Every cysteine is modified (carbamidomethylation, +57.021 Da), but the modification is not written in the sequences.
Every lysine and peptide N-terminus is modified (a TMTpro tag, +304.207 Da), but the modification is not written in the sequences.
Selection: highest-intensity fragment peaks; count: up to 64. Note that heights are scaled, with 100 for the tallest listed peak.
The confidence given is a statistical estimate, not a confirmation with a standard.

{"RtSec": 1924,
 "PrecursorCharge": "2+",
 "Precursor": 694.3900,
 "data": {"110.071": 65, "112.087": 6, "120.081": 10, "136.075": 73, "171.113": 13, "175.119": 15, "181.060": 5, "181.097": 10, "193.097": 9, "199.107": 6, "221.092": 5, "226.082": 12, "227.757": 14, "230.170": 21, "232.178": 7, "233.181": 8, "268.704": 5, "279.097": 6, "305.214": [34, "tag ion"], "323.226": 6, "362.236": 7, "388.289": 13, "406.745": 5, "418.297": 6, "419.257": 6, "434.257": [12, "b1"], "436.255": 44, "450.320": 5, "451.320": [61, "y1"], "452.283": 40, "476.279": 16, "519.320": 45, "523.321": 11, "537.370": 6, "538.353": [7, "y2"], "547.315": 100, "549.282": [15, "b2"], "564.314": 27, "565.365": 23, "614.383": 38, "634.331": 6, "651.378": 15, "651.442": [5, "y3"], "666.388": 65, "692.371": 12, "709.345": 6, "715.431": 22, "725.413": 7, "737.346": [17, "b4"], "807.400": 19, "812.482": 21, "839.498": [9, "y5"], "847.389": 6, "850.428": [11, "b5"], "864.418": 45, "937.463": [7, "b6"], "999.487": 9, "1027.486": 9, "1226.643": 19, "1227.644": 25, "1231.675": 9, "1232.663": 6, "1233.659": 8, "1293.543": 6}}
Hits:
1. EDGMLSK	90%
Precursor mass error: -1.4 ppm
Intensity explained: 15%
Bond coverage: 5 of 6
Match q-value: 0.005
Protein: Complement C3 (C3, Q2UVX4)

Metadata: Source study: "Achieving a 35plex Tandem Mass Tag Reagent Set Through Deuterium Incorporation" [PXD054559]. Sample from Homo sapiens. Recorded for this sample: material: cells. Proteins were digested with trypsin. Method used for fragmentation: HCD.